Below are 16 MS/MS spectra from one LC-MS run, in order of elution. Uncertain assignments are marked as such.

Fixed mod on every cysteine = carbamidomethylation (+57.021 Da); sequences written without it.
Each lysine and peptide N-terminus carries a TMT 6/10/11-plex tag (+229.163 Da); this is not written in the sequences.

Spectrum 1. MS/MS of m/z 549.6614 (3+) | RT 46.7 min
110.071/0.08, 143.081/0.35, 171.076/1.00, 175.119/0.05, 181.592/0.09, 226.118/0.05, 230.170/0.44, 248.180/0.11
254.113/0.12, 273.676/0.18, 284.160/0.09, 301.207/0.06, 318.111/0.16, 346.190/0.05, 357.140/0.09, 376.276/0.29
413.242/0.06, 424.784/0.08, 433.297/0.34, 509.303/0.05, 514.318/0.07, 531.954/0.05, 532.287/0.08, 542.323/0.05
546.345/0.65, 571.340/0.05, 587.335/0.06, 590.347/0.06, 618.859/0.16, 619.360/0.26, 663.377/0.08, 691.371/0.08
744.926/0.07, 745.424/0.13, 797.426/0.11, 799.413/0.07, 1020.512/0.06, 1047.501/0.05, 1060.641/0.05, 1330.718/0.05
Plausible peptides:
* AQSAPDKDK | 0.90
Chemical formula: C63[13C]12H126N15[15N]3O22; Theoretical neutral mass: 1645.9608 Da; Neutral mass: 1645.962 Da; Stretches of unproven order: Q2-A4, P5-D6, K7-D8
Fragment assignments: 376.276 = y1 | 424.784 = y3++ | 1060.641 = y5 | 301.207 = b1 | 587.335 = b4 | 799.413 = b6 | 230.170 = cleaved tag

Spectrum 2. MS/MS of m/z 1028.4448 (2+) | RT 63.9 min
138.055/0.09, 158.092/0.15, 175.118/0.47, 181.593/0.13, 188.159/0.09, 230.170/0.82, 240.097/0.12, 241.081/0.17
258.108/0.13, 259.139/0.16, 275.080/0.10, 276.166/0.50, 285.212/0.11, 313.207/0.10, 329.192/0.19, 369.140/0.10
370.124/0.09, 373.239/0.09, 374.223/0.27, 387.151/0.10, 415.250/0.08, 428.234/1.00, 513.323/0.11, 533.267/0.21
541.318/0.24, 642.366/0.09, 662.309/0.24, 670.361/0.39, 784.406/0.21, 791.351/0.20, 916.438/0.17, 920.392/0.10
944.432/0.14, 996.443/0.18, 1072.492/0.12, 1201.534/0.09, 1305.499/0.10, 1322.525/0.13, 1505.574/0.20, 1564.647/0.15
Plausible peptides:
* M(+15.99)DLENCQEEEQETR | 0.99
Chemical formula: C77[13C]4H131N22[15N]O35S2; Theoretical neutral mass: 2054.8724 Da; Neutral mass: 2054.875 Da; Stretches of unproven order: M1-D2, L3-E4, N5-Q7, Q11-E12
Fragment assignments: 175.118 = y1 | 276.166 = y2 | 533.267 = y4 | 662.309 = y5 | 791.351 = y6 | 920.392 = y7 | 1322.525 = y10 | 1564.647 = y12 | 158.092 = y1-NH3 | 259.139 = y2-NH3 | 1305.499 = y10-NH3 | 428.234 = b2-CH4SO | 541.318 = b3-CH4SO | 670.361 = b4-CH4SO | 784.406 = b5-CH4SO | 944.432 = b6-CH4SO | 1072.492 = b7-CH4SO | 1201.534 = b8-CH4SO | 996.443 = prec-CH4SO++ | 369.140 = internal QEE-H2O | 387.151 = internal QEE | 230.170 = cleaved tag

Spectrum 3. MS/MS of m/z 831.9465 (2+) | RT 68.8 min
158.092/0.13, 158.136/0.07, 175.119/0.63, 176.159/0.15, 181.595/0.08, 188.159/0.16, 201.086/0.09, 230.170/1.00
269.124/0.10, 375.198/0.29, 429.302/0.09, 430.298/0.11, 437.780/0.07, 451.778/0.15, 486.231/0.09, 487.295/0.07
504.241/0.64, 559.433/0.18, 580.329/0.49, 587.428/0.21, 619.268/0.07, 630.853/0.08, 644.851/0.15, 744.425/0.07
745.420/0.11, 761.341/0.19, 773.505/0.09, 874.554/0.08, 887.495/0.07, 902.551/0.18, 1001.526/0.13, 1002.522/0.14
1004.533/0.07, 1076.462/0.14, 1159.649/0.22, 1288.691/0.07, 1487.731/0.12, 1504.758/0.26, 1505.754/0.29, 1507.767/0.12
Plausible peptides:
* KWEAADEAER | 0.99
Chemical formula: C67[13C]8H117N17[15N]2O23; Theoretical neutral mass: 1661.8779 Da; Neutral mass: 1661.878 Da; Stretches of unproven order: A8-E9
Fragment assignments: 175.119 = y1 | 375.198 = y3 | 504.241 = y4 | 619.268 = y5 | 761.341 = y7 | 1076.462 = y9 | 587.428 = b1 | 773.505 = b2 | 902.551 = b3 | 1159.649 = b6 | 580.329 = b6++ | 1288.691 = b7 | 644.851 = b7++ | 158.092 = y1-NH3 | 486.231 = y4-H2O | 559.433 = a1 | 874.554 = a3 | 201.086 = internal EA | 230.170 = cleaved tag

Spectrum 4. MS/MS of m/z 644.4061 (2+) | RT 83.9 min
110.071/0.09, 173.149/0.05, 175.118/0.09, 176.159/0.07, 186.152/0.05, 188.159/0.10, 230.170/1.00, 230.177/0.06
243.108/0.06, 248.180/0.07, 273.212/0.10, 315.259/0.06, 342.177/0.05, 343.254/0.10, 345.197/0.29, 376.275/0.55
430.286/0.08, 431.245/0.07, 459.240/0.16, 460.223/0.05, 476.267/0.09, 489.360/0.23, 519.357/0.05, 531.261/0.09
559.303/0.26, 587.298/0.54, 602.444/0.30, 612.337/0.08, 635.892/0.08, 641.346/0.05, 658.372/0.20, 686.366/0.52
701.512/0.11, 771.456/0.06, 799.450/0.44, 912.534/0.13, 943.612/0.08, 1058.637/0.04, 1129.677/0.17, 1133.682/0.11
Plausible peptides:
* DNQVLIK | 0.99
Chemical formula: C52[13C]8H104N12[15N]2O16; Theoretical neutral mass: 1286.7964 Da; From protein: Quinone oxidoreductase (CRYZ, Q0MVN8); Organism: Sus scrofa; Neutral mass: 1286.798 Da; Stretches of unproven order: none
Fragment assignments: 376.275 = y1 | 489.360 = y2 | 602.444 = y3 | 701.512 = y4 | 943.612 = y6 | 345.197 = b1 | 459.240 = b2 | 587.298 = b3 | 686.366 = b4 | 799.450 = b5 | 912.534 = b6 | 431.245 = a2 | 559.303 = a3 | 658.372 = a4 | 771.456 = a5 | 635.892 = prec-NH3++ | 243.108 = internal NQ | 342.177 = internal NQV | 230.170 = cleaved tag

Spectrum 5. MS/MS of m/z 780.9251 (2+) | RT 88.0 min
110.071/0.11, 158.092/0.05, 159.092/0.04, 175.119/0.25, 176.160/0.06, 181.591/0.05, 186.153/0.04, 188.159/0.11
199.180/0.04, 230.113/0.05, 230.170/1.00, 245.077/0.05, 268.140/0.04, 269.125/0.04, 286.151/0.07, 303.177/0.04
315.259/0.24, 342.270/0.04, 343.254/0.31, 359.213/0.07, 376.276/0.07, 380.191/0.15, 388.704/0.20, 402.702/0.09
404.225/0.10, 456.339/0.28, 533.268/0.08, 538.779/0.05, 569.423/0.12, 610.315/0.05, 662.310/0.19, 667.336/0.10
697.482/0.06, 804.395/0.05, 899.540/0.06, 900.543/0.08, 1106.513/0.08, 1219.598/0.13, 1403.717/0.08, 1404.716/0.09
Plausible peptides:
* ILIQSDEETQR | 0.99
Chemical formula: C63[13C]4H114N17[15N]O24; Theoretical neutral mass: 1559.8358 Da; From protein: Uracil phosphoribosyltransferase homolog (UPRT, A0A8D0PPS8); Organism: Sus scrofa; Neutral mass: 1559.836 Da; Stretches of unproven order: S5-D6
Fragment assignments: 175.119 = y1 | 303.177 = y2 | 404.225 = y3 | 533.268 = y4 | 662.310 = y5 | 343.254 = b1 | 456.339 = b2 | 569.423 = b3 | 697.482 = b4 | 899.540 = b6 | 158.092 = y1-NH3 | 286.151 = y2-NH3 | 315.259 = a1 | 230.170 = cleaved tag

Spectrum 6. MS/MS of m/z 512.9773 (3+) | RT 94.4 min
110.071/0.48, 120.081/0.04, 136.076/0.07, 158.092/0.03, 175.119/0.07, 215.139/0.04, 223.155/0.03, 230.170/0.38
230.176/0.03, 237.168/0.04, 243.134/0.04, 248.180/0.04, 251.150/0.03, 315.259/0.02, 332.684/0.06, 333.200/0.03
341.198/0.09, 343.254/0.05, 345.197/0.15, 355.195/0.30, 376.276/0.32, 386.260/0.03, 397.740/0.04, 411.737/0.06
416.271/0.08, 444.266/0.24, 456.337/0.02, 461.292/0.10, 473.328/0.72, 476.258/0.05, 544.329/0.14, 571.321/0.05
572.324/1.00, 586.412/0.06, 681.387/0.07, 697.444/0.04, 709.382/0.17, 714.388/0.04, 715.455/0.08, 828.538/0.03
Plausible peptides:
* DVQHLELPK | 0.99
Chemical formula: C64[13C]8H119N15[15N]2O19; Theoretical neutral mass: 1535.9077 Da; Neutral mass: 1535.910 Da; Stretches of unproven order: none
Fragment assignments: 376.276 = y1 | 473.328 = y2 | 237.168 = y2++ | 586.412 = y3 | 715.455 = y4 | 828.538 = y5 | 345.197 = b1 | 444.266 = b2 | 572.324 = b3 | 709.382 = b4 | 355.195 = b4++ | 411.737 = b5++ | 476.258 = b6++ | 697.444 = y4-H2O | 416.271 = a2 | 544.329 = a3 | 681.387 = a4 | 215.139 = internal LE-CO | 223.155 = internal HL-CO | 243.134 = internal LE | 251.150 = internal HL | 110.071 = H immonium | 230.170 = cleaved tag

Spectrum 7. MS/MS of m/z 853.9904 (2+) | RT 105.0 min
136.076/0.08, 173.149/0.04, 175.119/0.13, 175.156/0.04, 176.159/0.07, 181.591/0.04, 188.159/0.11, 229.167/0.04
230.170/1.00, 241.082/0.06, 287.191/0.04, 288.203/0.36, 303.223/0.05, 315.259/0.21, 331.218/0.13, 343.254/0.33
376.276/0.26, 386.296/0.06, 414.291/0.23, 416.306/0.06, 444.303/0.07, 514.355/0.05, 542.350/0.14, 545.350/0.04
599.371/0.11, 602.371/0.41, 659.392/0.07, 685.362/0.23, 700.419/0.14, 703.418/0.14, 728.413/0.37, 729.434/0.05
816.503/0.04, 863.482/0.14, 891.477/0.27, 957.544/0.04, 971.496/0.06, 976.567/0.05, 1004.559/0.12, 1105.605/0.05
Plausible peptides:
* LAQGEYITPEK | 0.99
Chemical formula: C72[13C]8H129N15[15N]2O23; Theoretical neutral mass: 1705.9656 Da; Neutral mass: 1705.966 Da; Stretches of unproven order: P9-E10
Fragment assignments: 376.276 = y1 | 602.371 = y3 | 703.418 = y4 | 816.503 = y5 | 343.254 = b1 | 414.291 = b2 | 542.350 = b3 | 599.371 = b4 | 728.413 = b5 | 891.477 = b6 | 1004.559 = b7 | 1105.605 = b8 | 315.259 = a1 | 386.296 = a2 | 514.355 = a3 | 700.419 = a5 | 863.482 = a6 | 976.567 = a7 | 136.076 = Y immonium | 230.170 = cleaved tag

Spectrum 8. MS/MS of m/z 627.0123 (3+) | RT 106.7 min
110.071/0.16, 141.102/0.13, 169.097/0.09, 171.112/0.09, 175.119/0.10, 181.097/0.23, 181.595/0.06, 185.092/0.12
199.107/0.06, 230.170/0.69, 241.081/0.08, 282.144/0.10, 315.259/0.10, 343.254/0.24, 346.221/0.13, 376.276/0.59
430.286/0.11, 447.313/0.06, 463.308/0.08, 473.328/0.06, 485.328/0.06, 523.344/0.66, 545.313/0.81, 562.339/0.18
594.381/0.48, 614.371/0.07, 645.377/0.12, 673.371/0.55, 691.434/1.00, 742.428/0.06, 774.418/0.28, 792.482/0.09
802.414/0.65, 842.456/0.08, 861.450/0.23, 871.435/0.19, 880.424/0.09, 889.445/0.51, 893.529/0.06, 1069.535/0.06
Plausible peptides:
* LSDQESPTTPAFK | 0.99
Chemical formula: C78[13C]8H137N17[15N]2O27; Theoretical neutral mass: 1878.0140 Da; Neutral mass: 1878.015 Da; Stretches of unproven order: none
Fragment assignments: 376.276 = y1 | 523.344 = y2 | 594.381 = y3 | 691.434 = y4 | 346.221 = y4++ | 792.482 = y5 | 893.529 = y6 | 343.254 = b1 | 430.286 = b2 | 545.313 = b3 | 673.371 = b4 | 802.414 = b5 | 889.445 = b6 | 871.435 = b6-H2O | 1069.535 = b8-H2O | 315.259 = a1 | 645.377 = a4 | 774.418 = a5 | 861.450 = a6 | 141.102 = internal PA-CO | 169.097 = internal PA | 171.112 = internal PT-CO | 181.097 = internal PT-H2O | 185.092 = internal SP | 199.107 = internal PT | 230.170 = cleaved tag

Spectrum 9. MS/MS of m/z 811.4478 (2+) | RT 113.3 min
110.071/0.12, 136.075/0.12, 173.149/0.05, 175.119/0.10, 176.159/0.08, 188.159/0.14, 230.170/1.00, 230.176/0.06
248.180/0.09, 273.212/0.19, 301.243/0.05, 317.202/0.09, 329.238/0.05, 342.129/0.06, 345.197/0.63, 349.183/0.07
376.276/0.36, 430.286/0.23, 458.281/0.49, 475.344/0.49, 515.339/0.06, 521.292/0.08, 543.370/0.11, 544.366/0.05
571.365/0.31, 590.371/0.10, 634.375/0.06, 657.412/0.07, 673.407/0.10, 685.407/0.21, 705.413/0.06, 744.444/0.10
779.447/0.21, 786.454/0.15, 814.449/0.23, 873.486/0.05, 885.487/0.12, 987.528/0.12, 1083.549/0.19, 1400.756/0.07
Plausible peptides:
* DLINEAM(+15.99)DVK | 0.99
Chemical formula: C64[13C]8H122N14[15N]2O23S; Theoretical neutral mass: 1620.8799 Da; Neutral mass: 1620.881 Da; Stretches of unproven order: none
Fragment assignments: 376.276 = y1 | 475.344 = y2 | 590.371 = y3 | 345.197 = b1 | 458.281 = b2 | 571.365 = b3 | 685.407 = b4 | 814.449 = b5 | 885.487 = b6 | 673.407 = y4-CH4SO | 744.444 = y5-CH4SO | 873.486 = y6-CH4SO | 987.528 = y7-CH4SO | 1083.549 = b8-CH4SO | 317.202 = a1 | 430.286 = a2 | 543.370 = a3 | 657.412 = a4 | 786.454 = a5 | 779.447 = prec-CH4SO++ | 230.170 = cleaved tag
Likely interfering peptide: SFGLAPENLDSSR [z=2] - 175.119 = y1 | 349.183 = y3 | 521.292 = b3 | 634.375 = b4 | 705.413 = b5

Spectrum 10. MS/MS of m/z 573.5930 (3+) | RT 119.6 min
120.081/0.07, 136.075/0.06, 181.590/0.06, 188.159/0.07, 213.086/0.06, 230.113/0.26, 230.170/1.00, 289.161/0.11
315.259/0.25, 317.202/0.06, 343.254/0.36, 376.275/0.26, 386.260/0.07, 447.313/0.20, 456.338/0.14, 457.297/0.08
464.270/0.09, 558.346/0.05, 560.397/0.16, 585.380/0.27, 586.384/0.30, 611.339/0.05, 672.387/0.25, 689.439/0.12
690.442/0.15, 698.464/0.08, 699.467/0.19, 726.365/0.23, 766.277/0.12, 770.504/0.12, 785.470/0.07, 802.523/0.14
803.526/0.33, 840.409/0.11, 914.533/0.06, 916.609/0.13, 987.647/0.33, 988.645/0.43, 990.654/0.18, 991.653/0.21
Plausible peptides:
* SFFDNISCDDNR | 0.90
Chemical formula: C69[13C]4H108N19[15N]O26S; Theoretical neutral mass: 1717.7569 Da; Neutral mass: 1717.757 Da; Stretches of unproven order: S7-D10, N11-R12
Fragment assignments: 289.161 = y2 | 766.277 = y6 | 317.202 = b1 | 464.270 = b2 | 611.339 = b3 | 726.365 = b4 | 840.409 = b5 | 120.081 = F immonium | 230.170 = cleaved tag

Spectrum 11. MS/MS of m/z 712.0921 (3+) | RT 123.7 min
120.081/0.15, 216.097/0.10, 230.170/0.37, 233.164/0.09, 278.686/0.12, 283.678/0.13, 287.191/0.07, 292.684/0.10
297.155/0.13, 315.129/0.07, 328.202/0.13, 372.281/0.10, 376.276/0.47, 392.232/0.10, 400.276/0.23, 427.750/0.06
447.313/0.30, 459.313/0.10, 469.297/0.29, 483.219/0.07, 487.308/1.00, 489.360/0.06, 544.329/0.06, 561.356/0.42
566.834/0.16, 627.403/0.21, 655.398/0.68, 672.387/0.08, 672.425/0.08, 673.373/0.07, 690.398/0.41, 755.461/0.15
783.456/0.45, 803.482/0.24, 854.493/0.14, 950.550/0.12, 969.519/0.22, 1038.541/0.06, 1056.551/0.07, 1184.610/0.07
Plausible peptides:
* KDTTLDAAEEIIK | 0.75
* FLEALNHFEKAK | 0.10
Different peptides fit this precursor.
Neutral mass: 2133.254 Da
Fragment assignments, taking the likeliest candidate: 376.276 = y1 | 489.360 = y2 | 566.834 = b6++ | 230.170 = cleaved tag
Likely interfering peptide: GLSPAQADSQFLENAK [z=3] - 400.276 = b2 | 447.313 = y2 | 487.308 = b3 | 561.356 = y3 | 655.398 = b5 | 690.398 = y4 | 783.456 = b6 | 803.482 = y5 | 854.493 = b7 | 950.550 = y6 | 969.519 = b8 | 1056.551 = b9 | 1184.610 = b10

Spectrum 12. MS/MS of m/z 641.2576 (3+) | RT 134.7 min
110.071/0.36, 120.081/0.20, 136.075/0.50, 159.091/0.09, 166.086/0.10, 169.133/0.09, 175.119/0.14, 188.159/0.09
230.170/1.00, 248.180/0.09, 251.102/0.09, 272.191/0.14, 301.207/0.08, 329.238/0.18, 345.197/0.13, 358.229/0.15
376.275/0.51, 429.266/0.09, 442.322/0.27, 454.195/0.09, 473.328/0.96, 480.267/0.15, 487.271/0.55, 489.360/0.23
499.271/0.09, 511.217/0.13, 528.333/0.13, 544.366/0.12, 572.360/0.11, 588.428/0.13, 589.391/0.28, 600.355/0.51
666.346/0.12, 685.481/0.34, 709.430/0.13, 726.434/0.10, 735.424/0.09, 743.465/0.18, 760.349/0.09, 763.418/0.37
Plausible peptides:
* DPGM(+15.99)GGM(+15.99)GGMGGGMGGGMF | 0.60
Neutral mass: 1920.751 Da
Fragment assignments: 166.086 = y1 | 345.197 = b1 | 499.271 = b3 | 760.349 = b6 | 120.081 = F immonium | 230.170 = cleaved tag
Likely interfering peptide: VLFPGIEDHPVLK [z=3] - 376.275 = y1 | 442.322 = b2 | 489.360 = y2 | 588.428 = y3 | 589.391 = b3 | 685.481 = y4 | 743.465 = b5

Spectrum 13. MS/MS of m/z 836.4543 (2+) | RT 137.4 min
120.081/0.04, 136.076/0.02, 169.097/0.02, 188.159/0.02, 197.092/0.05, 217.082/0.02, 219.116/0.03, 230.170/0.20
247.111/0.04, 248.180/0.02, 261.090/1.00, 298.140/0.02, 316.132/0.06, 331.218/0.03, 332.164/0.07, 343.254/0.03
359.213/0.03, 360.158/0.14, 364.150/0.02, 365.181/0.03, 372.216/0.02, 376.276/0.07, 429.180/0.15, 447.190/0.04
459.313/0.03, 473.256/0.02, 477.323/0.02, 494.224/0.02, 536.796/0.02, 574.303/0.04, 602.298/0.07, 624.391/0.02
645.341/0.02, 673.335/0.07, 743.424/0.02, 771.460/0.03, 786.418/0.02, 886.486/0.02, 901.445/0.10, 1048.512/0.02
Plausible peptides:
* ENEAIDFFTK | 0.99
Chemical formula: C71[13C]8H120N14[15N]2O23; Theoretical neutral mass: 1670.8921 Da; Neutral mass: 1670.894 Da; Stretches of unproven order: none
Fragment assignments: 376.276 = y1 | 477.323 = y2 | 624.391 = y3 | 771.460 = y4 | 886.486 = y5 | 359.213 = b1 | 473.256 = b2 | 602.298 = b3 | 673.335 = b4 | 786.418 = b5 | 901.445 = b6 | 1048.512 = b7 | 459.313 = y2-H2O | 331.218 = a1 | 574.303 = a3 | 645.341 = a4 | 120.081 = F immonium | 230.170 = cleaved tag

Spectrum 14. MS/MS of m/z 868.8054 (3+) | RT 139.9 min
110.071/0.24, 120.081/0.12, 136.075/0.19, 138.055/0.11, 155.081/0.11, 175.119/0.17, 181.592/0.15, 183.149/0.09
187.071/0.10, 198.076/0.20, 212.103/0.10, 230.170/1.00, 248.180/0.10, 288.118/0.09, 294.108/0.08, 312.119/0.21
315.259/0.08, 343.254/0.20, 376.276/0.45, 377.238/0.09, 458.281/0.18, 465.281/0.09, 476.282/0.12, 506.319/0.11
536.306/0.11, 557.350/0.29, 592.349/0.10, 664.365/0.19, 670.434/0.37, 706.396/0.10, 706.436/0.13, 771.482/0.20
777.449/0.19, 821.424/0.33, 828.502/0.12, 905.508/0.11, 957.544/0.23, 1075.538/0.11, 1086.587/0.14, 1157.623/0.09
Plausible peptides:
* VEVITGEEAESNVLQIQCK | 0.99
Chemical formula: C106[13C]8H192N26[15N]2O38S; Theoretical neutral mass: 2603.3882 Da; Neutral mass: 2603.394 Da; Stretches of unproven order: V1-E2, E10-L14
Fragment assignments: 376.276 = y1 | 536.306 = y2 | 664.365 = y3 | 777.449 = y4 | 905.508 = y5 | 458.281 = b2 | 557.350 = b3 | 670.434 = b4 | 771.482 = b5 | 828.502 = b6 | 957.544 = b7 | 1086.587 = b8 | 1157.623 = b9 | 288.118 = internal TGE | 230.170 = cleaved tag

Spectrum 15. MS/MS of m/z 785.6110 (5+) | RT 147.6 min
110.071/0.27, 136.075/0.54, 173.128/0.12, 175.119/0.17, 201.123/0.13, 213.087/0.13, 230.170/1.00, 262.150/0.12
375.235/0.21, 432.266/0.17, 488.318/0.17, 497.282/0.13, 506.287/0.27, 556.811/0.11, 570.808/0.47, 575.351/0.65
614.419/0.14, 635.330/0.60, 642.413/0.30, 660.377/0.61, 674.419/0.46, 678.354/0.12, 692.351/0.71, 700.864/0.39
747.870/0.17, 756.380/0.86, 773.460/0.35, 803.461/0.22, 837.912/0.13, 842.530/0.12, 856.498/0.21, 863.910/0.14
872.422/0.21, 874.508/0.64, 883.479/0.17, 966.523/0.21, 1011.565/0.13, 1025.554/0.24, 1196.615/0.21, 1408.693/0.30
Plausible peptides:
* TTIDLTHEENQYSIGNLKPDTEYEVSLISR | 0.99
Chemical formula: C166[13C]8H277N41[15N]2O59; Theoretical neutral mass: 3923.0206 Da; Neutral mass: 3923.019 Da; Stretches of unproven order: T1-T2, I3-D4, S13-I14, G15-L17, P19-D20, T21-E22
Fragment assignments: 175.119 = y1 | 262.150 = y2 | 375.235 = y3 | 488.318 = y4 | 575.351 = y5 | 674.419 = y6 | 803.461 = y7 | 966.523 = y8 | 1196.615 = y10 | 1408.693 = y12 | 883.479 = y13++ | 1025.554 = y16++ | 432.266 = b2 | 660.377 = b4 | 773.460 = b5 | 874.508 = b6 | 1011.565 = b7 | 506.287 = b7++ | 570.808 = b8++ | 635.330 = b9++ | 692.351 = b10++ | 756.380 = b11++ | 837.912 = b12++ | 856.498 = b6-H2O | 497.282 = b7-H2O++ | 747.870 = b11-NH3++ | 872.422 = b13-H2O++ | 173.128 = internal SI-CO | 201.123 = internal SI | 213.087 = internal PD | 642.413 = internal GNLK | 110.071 = H immonium | 136.075 = Y immonium | 230.170 = cleaved tag

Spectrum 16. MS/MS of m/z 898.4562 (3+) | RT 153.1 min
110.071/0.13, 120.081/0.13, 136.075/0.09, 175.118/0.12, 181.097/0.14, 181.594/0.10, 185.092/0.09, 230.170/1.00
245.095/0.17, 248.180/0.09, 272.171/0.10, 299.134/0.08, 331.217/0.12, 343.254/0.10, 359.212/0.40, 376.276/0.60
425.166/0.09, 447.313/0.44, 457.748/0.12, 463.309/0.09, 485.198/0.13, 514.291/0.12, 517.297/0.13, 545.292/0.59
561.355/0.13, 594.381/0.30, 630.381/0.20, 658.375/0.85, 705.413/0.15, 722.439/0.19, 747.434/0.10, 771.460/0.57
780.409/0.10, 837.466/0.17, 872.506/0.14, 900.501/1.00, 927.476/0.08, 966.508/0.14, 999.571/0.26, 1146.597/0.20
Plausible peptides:
* EWLIEVPSNADPM(+15.99)EDQFAK | 0.99
Chemical formula: C115[13C]8H187N25[15N]2O38S; Theoretical neutral mass: 2692.3460 Da; Neutral mass: 2692.347 Da; Stretches of unproven order: P7-M13
Fragment assignments: 376.276 = y1 | 447.313 = y2 | 594.381 = y3 | 722.439 = y4 | 837.466 = y5 | 966.508 = y6 | 359.212 = b1 | 545.292 = b2 | 658.375 = b3 | 771.460 = b4 | 900.501 = b5 | 999.571 = b6 | 705.413 = y4-NH3 | 1146.597 = y8-CH4SO | 331.217 = a1 | 517.297 = a2 | 630.381 = a3 | 872.506 = a5 | 185.092 = internal PS | 245.095 = internal PM(+15.99) | 299.134 = internal PSN | 485.198 = internal PSNAD | 120.081 = F immonium | 230.170 = cleaved tag

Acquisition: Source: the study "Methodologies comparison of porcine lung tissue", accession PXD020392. The sample originates from Sus scrofa domesticus. The study compares lung proteomes of control pigs and pigs that breathed hydrogen sulfide, using this as a test case for MS2, SPS-MS3 and real-time-search MS3 acquisition of TMT-labelled peptides. All conditions are pooled in one TMT 11-plex, so each run holds a mix of control and H2S samples and differs only in acquisition method. enzyme=trypsin. Acquisition: HCD on Orbitrap Fusion Lumos.